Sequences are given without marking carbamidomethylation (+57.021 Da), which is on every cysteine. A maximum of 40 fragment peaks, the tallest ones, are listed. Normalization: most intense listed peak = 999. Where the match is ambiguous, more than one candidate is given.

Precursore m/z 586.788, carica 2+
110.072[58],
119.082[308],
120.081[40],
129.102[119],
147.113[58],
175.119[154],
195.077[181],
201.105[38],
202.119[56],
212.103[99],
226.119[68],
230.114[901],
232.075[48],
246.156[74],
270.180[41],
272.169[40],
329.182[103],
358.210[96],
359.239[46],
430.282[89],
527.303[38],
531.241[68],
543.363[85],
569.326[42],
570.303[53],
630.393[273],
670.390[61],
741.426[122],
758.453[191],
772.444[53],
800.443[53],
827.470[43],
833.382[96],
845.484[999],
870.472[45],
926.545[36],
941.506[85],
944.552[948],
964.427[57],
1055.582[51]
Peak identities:
  175.119 y1
  741.426 y7
  941.506 y9
  670.390 y6
  232.075 b2
  870.472 y8
  272.169 y2
Sequence: ACAEAGVEIPR - 0.90
PTMs: only the fixed ones
Chemical formula: C48H81N15O17S
Share of listed intensity explained: 9%
Bonds covered: 6 of 10
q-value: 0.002
Observed mass: 1171.561 Da
Termini: one end was not made by the enzyme

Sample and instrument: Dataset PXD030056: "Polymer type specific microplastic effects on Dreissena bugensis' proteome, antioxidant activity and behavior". The sample material stems from Dreissena rostriformis bugensis. The sample: material: digestive gland. The peptides come from proteins digested with trypsin. Run on Q Exactive HF-X.